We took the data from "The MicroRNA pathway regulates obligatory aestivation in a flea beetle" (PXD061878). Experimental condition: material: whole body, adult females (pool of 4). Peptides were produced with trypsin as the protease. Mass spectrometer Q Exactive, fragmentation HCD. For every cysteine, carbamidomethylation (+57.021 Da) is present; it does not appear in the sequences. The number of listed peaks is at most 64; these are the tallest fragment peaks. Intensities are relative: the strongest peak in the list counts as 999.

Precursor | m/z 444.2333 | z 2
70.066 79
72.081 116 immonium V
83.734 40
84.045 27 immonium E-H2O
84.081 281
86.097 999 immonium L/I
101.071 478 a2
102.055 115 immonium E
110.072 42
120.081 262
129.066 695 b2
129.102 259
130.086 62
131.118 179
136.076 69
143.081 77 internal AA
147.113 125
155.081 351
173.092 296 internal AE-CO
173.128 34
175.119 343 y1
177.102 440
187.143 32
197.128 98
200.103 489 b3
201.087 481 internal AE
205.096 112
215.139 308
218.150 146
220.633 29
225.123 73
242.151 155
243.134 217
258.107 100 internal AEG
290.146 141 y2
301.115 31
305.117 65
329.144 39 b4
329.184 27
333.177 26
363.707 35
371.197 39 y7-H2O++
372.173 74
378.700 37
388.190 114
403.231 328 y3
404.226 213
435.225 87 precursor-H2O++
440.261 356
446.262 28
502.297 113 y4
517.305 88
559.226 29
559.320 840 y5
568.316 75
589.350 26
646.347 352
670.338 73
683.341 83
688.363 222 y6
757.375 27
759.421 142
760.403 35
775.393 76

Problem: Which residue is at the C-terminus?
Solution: R (arginine).

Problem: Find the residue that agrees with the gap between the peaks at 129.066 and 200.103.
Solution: The difference is 71.037, which corresponds to alanine (A), residue mass 71.037.

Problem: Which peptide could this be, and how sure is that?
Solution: GAAEGVLDR
Confidence in the match: 99%